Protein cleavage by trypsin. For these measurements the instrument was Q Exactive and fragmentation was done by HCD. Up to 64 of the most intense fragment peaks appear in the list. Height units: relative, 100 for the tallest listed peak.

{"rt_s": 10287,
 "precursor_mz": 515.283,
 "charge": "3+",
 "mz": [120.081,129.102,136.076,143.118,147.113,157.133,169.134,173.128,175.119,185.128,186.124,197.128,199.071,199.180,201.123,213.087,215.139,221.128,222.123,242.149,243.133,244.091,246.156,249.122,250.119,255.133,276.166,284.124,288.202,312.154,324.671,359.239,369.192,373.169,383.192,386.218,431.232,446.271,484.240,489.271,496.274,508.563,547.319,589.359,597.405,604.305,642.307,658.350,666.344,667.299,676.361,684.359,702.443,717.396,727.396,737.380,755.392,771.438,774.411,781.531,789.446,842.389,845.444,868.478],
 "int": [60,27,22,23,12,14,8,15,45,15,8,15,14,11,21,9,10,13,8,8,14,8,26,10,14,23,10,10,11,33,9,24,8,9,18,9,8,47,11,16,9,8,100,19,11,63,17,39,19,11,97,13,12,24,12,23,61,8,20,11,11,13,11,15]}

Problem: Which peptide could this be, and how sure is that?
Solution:
1. LPGEVTSAIETSLAR	high

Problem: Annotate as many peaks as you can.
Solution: 157.133 (internal-AI-CO); 173.128 (internal-VT-CO); 175.119 (y1); 185.128 (internal-AI); 201.123 (internal-VT); 215.139 (internal-IE-CO); 243.133 (internal-IE); 246.156 (y2); 284.124 (internal-PGE); 359.239 (y3); 383.192 (internal-PGEV); 386.218 (y7-H2O++); 446.271 (y4); 484.240 (internal-PGEVT); 496.274 (b5); 547.319 (y5); 658.350 (y6-H2O); 666.344 (b7-H2O); 676.361 (y6); 684.359 (b7); 727.396 (a8); 737.380 (b8-H2O); 755.392 (b8); 771.438 (y7-H2O); 789.446 (y7); 868.478 (b9)

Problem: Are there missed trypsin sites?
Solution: None present.

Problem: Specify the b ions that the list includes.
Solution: b5, b7, b8 and b9.

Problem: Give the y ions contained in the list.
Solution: y1, y2, y3, y4, y5, y6 and y7.

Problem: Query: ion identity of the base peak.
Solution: At m/z 547.319 the ion is y5, which denotes the last 5 residues (TSLAR), charge 1+.